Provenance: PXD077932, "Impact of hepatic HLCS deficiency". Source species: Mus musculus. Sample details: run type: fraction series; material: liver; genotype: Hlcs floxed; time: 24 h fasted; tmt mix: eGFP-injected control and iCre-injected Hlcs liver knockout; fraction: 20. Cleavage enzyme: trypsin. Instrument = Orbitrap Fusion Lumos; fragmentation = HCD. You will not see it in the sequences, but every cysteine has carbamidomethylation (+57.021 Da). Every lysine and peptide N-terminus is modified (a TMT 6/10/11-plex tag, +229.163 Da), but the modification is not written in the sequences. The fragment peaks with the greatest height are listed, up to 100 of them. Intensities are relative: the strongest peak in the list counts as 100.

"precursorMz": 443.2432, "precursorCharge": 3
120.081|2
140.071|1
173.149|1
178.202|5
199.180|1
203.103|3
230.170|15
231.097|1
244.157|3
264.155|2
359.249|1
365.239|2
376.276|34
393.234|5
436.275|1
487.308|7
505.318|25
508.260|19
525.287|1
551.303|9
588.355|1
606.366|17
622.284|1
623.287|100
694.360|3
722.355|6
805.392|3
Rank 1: YDDVTEK, probability 0.99
Modifications: only the fixed ones
Calculated mass: 1326.7073 Da
Precursor mass error: +0.4 ppm
Intensity explained: 91%
Cleavages seen: 6 of 6
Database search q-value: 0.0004
Source protein: B-cell receptor-associated protein 31 (Bcap31, Q61335)
Protein's organism: Mus musculus
Measured neutral mass: 1326.708 Da
Stretches of unproven order: none
Matched peaks: 203.103 int(TE-28), 230.170 whole tag, 231.097 int(TE), 244.157 y2-18^2+, 359.249 y1-17, 365.239 a1, 376.276 y1, 393.234 b1, 487.308 y2-18, 505.318 y2, 508.260 b2, 588.355 y3-18, 606.366 y3, 623.287 b3, 694.360 a4, 722.355 b4, 805.392 b5-18